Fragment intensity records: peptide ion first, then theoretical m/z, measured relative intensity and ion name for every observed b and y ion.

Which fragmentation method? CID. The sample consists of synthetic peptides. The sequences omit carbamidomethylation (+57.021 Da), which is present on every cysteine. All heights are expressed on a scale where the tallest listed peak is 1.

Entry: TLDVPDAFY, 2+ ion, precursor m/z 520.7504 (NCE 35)
picco 182.081: 0.48 "y1"
picco 215.139: 0.04 "b2"
picco 329.150: 0.23 "y2"
picco 330.166: 0.15 "b3"
picco 429.234: 0.73 "b4"
picco 515.214: 0.02 "y4"
picco 612.266: 1.00 "y5"
picco 641.314: 0.02 "b6"
picco 711.335: 0.07 "y6"
picco 712.351: 0.27 "b7"
picco 826.362: 0.08 "y7"
picco 859.420: 0.96 "b8"

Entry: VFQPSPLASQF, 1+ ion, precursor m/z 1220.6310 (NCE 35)
picco 565.298: 0.04 "y5"
picco 656.340: 0.03 "b6"
picco 662.351: 0.46 "y6"
picco 749.383: 0.03 "y7"
picco 769.424: 0.09 "b7"
picco 840.461: 0.25 "b8"
picco 846.436: 1.00 "y8"
picco 927.493: 0.13 "b9"
picco 974.494: 0.26 "y9"
picco 1055.552: 0.31 "b10"
picco 1121.563: 0.01 "y10"

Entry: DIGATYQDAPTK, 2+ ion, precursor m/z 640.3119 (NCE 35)
picco 229.118: 0.16 "b2"
picco 248.160: 0.02 "y2"
picco 286.140: 0.21 "b3"
picco 330.172: 0.02 "y6^2"
picco 345.213: 0.50 "y3"
picco 357.177: 0.24 "b4"
picco 411.703: 0.03 "y7^2"
picco 416.250: 0.22 "y4"
picco 458.225: 0.23 "b5"
picco 462.227: 0.09 "y8^2"
picco 497.746: 0.03 "y9^2"
picco 526.256: 0.34 "y10^2"
picco 531.277: 0.24 "y5"
picco 582.798: 0.10 "y11^2"
picco 621.288: 0.12 "b6"
picco 659.336: 0.26 "y6"
picco 749.346: 0.10 "b7"
picco 822.399: 0.48 "y7"
picco 864.373: 0.17 "b8"
picco 923.447: 0.99 "y8"
picco 935.411: 0.46 "b9"
picco 994.484: 0.12 "y9"
picco 1032.463: 0.01 "b10"
picco 1051.505: 1.00 "y10"
picco 1133.511: 0.04 "b11"

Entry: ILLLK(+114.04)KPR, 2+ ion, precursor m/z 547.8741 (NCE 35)
picco 175.119: 0.23 "y1"
picco 227.175: 0.25 "b2"
picco 272.172: 0.19 "y2"
picco 321.706: 0.04 "y4^2"
picco 340.259: 0.19 "b3"
picco 348.244: 0.02 "b5^2"
picco 378.248: 0.15 "y5^2"
picco 400.267: 0.26 "y3"
picco 412.292: 0.02 "b6^2"
picco 434.790: 1.00 "y6^2"
picco 453.344: 0.05 "b4"
picco 460.818: 0.03 "b7^2"
picco 491.332: 0.66 "y7^2"
picco 642.405: 0.46 "y4"
picco 695.481: 0.16 "b5"
picco 755.489: 0.39 "y5"
picco 823.576: 0.04 "b6"
picco 868.573: 0.43 "y6"
picco 920.629: 0.14 "b7"
picco 981.657: 0.02 "y7"

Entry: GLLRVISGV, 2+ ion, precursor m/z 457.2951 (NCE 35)
picco 171.113: 0.03 "b2"
picco 175.108: 0.17 "y2"
picco 262.140: 0.49 "y3"
picco 284.197: 0.02 "b3"
picco 370.245: 0.01 "b7^2"
picco 372.242: 0.04 "y7^2"
picco 375.224: 0.06 "y4"
picco 398.756: 0.07 "b8^2"
picco 440.298: 0.08 "b4"
picco 474.292: 0.04 "y5"
picco 539.366: 0.08 "b5"
picco 630.393: 0.08 "y6"
picco 652.450: 1.00 "b6"
picco 739.482: 0.36 "b7"
picco 743.477: 0.15 "y7"
picco 796.504: 0.15 "b8"

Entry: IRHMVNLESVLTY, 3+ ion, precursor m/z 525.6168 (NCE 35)
picco 182.081: 0.15 "y1"
picco 270.192: 0.01 "b2"
picco 283.129: 0.17 "y2"
picco 319.184: 0.05 "b5^2"
picco 376.205: 0.06 "b6^2"
picco 396.213: 0.03 "y3"
picco 407.251: 0.02 "b3"
picco 432.747: 0.03 "b7^2"
picco 497.269: 0.07 "b8^2"
picco 538.292: 0.02 "b4"
picco 540.785: 0.01 "b9^2"
picco 590.319: 0.07 "b10^2"
picco 637.360: 0.02 "b5"
picco 646.861: 0.40 "b11^2"
picco 697.385: 1.00 "b12^2"

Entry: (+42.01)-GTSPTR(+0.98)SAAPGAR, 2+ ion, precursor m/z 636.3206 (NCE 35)
picco 288.119: 0.02 "b3"
picco 303.178: 0.01 "y3"
picco 315.172: 0.01 "y7^2"
picco 322.156: 0.01 "b6^2"
picco 400.230: 1.00 "y4"
picco 401.190: 0.13 "b8^2"
picco 471.267: 0.26 "y5"
picco 485.235: 0.03 "b10^2"
picco 486.219: 0.08 "b5"
picco 492.765: 0.25 "y10^2"
picco 513.746: 0.02 "b11^2"
picco 536.281: 0.18 "y11^2"
picco 542.305: 0.08 "y6"
picco 549.265: 0.03 "b12^2"
picco 586.805: 0.06 "y12^2"
picco 629.337: 0.13 "y7"
picco 643.305: 0.02 "b6"
picco 730.337: 0.04 "b7"
picco 786.422: 0.02 "y8"
picco 801.374: 0.06 "b8"
picco 872.411: 0.57 "b9"
picco 887.469: 0.02 "y9"
picco 969.464: 0.01 "b10"
picco 984.522: 0.07 "y10"
picco 1097.522: 0.02 "b12"

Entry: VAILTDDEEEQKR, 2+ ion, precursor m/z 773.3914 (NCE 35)
picco 284.197: 0.14 "b3"
picco 303.214: 0.03 "y2"
picco 397.281: 0.06 "b4"
picco 431.272: 0.09 "y3"
picco 467.217: 0.05 "y7^2"
picco 498.329: 0.05 "b5"
picco 524.731: 0.03 "y8^2"
picco 560.315: 0.15 "y4"
picco 575.255: 0.28 "y9^2"
picco 613.356: 0.08 "b6"
picco 631.797: 0.82 "y10^2"
picco 688.339: 0.91 "y11^2"
picco 689.358: 0.22 "y5"
picco 723.857: 0.32 "y12^2"
picco 728.383: 0.12 "b7"
picco 818.400: 0.38 "y6"
picco 857.425: 0.02 "b8"
picco 933.427: 0.43 "y7"
picco 986.468: 0.03 "b9"
picco 1048.454: 0.72 "y8"
picco 1115.510: 0.05 "b10"
picco 1149.502: 1.00 "y9"
picco 1243.569: 0.03 "b11"
picco 1262.586: 0.34 "y10"
picco 1371.664: 0.03 "b12"
picco 1375.670: 0.05 "y11"